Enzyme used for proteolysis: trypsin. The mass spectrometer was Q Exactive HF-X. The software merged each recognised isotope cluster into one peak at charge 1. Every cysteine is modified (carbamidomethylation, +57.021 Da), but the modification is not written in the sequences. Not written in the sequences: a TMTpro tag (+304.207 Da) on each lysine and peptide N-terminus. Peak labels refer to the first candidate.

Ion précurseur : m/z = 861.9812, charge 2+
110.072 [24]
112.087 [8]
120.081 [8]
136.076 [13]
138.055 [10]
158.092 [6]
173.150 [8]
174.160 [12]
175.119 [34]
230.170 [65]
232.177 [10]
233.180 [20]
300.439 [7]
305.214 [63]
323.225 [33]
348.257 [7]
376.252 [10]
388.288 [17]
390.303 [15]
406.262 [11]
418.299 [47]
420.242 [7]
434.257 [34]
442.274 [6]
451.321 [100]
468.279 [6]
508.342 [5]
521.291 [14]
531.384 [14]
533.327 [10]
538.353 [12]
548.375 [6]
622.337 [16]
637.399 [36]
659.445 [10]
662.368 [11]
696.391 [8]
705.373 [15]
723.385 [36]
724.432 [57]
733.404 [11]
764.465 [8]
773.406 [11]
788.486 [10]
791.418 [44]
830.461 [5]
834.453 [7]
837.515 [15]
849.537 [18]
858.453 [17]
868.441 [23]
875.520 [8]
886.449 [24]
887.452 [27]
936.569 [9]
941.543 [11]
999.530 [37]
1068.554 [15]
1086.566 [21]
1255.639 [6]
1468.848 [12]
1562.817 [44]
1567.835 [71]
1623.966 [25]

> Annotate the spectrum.
136.076: immonium Y | 305.214: intact tag | 406.262: a1 | 434.257: b1 | 451.321: y1 | 521.291: b2 | 622.337: b3 | 637.399: y2 | 705.373: b4-H2O | 723.385: b4 | 724.432: y3 | 837.515: y4 | 858.453: a5 | 868.441: b5-H2O | 886.449: b5 | 887.452: b5 isotope | 999.530: b6 | 1068.554: b7-H2O | 1086.566: b7

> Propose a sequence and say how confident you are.
ESTTYISWK
Estimated confidence: 99%

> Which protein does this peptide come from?
Intermembrane lipid transfer protein VPS13C (VPS13C, Q709C8), residues 2604 to 2612.

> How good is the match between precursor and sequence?
Compared with the calculated m/z (861.9815), the error amounts to -0.4 ppm.

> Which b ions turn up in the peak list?
b1, b2, b3, b4, b5, b6 and b7.